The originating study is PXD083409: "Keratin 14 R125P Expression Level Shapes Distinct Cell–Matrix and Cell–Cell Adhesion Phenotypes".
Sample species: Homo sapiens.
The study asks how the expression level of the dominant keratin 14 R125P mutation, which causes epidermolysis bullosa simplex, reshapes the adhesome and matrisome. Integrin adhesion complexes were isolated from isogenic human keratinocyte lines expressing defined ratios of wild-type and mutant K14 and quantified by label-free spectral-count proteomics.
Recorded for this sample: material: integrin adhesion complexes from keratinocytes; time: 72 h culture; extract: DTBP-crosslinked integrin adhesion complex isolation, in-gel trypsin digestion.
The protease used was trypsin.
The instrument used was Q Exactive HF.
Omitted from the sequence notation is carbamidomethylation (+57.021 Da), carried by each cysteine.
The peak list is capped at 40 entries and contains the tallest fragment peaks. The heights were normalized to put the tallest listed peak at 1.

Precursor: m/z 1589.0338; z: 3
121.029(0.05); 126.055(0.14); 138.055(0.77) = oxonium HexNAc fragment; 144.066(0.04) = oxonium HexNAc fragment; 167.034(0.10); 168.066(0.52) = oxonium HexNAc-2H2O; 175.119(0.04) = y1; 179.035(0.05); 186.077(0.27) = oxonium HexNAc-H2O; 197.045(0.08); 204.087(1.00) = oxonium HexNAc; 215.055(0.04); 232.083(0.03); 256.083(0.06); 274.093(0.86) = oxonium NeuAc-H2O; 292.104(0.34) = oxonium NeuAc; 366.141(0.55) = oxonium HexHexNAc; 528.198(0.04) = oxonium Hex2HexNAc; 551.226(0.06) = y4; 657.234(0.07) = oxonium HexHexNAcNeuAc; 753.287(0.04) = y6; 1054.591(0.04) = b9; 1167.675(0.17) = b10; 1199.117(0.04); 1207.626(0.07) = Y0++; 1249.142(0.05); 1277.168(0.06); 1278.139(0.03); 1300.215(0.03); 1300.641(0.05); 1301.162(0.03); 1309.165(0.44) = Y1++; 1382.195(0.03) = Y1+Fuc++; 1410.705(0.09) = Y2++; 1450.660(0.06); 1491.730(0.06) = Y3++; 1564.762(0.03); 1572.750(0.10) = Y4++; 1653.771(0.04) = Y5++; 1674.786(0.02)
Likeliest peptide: KIESINQQLLPLGN(HexNAc4Hex5Fuc1NeuAc2)ISDNM(ox)DR (probable)
Modified residues: an N-glycan of composition HexNAc4Hex5Fuc1NeuAc2 on N14 and oxidation on M19 | Elemental formula: C191H318N36O101S | Mass error: +4.6 ppm | Share of listed intensity explained: 86% | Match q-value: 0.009 | From protein: Laminin subunit alpha-3 (LAMA3, Q16787) | Organism: Homo sapiens | Measured neutral mass: 4764.080 Da